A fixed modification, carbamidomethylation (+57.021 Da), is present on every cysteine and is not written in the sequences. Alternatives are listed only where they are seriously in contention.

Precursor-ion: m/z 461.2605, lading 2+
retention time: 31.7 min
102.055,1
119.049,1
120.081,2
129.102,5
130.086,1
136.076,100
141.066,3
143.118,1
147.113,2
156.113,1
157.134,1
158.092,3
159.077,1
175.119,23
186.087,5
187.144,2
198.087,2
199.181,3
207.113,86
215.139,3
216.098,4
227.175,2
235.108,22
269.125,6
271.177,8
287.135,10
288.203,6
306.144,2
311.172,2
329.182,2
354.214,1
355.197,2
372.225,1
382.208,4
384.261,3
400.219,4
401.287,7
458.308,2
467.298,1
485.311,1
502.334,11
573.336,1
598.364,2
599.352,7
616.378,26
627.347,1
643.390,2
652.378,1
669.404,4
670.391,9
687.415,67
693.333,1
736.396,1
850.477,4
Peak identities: 175.119 -> y1 +R, 288.203 -> y2 +I, 401.287 -> y3 +L, 502.334 -> y4 +T, 616.378 -> y5 +N, 687.415 -> y6 +A, 850.477 -> y7 +Y, 235.108 -> b2 +AY, 306.144 -> b3 +A, 158.092 -> y1-NH3, 271.177 -> y2-NH3, 384.261 -> y3-NH3, 485.311 -> y4-NH3, 598.364 -> y5-H2O, 599.352 -> y5-NH3, 669.404 -> y6-H2O, 670.391 -> y6-NH3, 207.113 -> a2, 186.087 -> internal AN, 187.144 -> internal TL-CO, 198.087 -> internal NT-H2O, 199.181 -> internal LI-CO, 215.139 -> internal TL, 216.098 -> internal NT, 227.175 -> internal LI, 269.125 -> internal ANT-H2O, 287.135 -> internal ANT, 311.172 -> internal NTL-H2O, 329.182 -> internal NTL, 400.219 -> internal ANTL, 136.076 -> Imm-Y
Suggested sequence: AYANTLIR (99%)
Mods: none
Molecular formula: C41H68N12O12
Theoretical neutral mass: 920.5080 Da
Mass error: -1.6 ppm
Bond coverage: 7 of 7
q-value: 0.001
Order not fixed by the main ion series: none

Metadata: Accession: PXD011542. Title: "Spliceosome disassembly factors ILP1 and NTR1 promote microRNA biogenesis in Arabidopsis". The sample under study is from Arabidopsis thaliana. Experimental condition: material: flowers; genotype: ILP1-GFP transgenic; treatment: pull-down with ILP1-GFP bait; extract: GFP-Trap immunoprecipitate. Protease for the digest: trypsin. Instrument: LTQ Orbitrap Elite; fragmentation: HCD.